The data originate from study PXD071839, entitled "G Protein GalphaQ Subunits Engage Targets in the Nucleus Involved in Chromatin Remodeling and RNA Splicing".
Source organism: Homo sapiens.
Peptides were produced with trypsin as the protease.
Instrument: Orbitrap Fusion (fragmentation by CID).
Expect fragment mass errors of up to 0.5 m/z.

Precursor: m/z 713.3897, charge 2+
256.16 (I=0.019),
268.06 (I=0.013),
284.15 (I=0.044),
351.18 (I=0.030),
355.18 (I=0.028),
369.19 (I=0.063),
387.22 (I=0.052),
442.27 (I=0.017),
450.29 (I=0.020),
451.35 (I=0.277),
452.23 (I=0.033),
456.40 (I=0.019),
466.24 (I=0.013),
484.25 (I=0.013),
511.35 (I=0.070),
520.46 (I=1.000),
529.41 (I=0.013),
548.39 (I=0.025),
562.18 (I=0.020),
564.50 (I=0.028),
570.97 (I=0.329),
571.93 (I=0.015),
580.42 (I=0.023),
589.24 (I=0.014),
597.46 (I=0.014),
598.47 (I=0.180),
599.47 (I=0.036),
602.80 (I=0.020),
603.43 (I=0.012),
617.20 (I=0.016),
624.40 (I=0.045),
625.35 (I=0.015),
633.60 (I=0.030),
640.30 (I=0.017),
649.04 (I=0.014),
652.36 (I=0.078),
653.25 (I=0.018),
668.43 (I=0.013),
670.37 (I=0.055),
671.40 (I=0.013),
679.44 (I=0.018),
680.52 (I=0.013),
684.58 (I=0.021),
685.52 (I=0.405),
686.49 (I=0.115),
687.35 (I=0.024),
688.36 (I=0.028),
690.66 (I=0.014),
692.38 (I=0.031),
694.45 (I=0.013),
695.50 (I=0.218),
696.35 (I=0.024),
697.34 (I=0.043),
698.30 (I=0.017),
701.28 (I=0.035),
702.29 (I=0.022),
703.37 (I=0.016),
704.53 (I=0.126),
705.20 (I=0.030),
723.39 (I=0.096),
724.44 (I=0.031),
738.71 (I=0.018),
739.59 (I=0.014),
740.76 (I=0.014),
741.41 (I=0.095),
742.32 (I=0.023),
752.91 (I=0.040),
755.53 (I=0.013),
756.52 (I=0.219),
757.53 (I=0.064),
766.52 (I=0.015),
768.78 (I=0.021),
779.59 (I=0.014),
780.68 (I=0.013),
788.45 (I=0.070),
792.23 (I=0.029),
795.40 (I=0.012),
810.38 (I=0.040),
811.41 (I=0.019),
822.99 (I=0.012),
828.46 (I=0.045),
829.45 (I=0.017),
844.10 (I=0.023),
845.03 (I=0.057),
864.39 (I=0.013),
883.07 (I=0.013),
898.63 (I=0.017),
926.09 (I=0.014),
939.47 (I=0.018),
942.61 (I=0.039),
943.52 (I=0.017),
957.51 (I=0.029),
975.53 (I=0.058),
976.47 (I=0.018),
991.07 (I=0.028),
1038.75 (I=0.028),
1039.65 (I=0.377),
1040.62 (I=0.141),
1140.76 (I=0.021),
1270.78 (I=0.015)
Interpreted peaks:
mz,ion
451.35,y1
598.47,y2
685.52,y3
756.52,y4
942.61,y5
1039.65,y6
520.46,y6++
1140.76,y7
570.97,y7++
387.22,b4
670.37,b6
741.41,b7
828.46,b8
975.53,b9
580.42,y2-H2O
369.19,b4-H2O
652.36,b6-H2O
723.39,b7-H2O
810.38,b8-H2O
957.51,b9-H2O
704.53,p-H2O++
452.23,y1 isotope
599.47,y2 isotope
653.25,b6-H2O isotope
671.40,b6 isotope
686.49,y3 isotope
724.44,b7-H2O isotope
742.32,b7 isotope
757.53,y4 isotope
811.41,b8-H2O isotope
829.45,b8 isotope
943.52,y5 isotope
976.47,b9 isotope
1040.62,y6 isotope
Top candidate: EGVTPWASFK[TMTpro]
Conf.: 99%
PTMs: a TMTpro tag on K10; Monoisotopic mass: 1424.7625 Da; Matched intensity: 71%; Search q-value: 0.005; Protein match: A-kinase anchor protein 12 (AKAP12, Q02952); Measured neutral mass: 1424.765 Da; Stretches of unproven order: E1-V3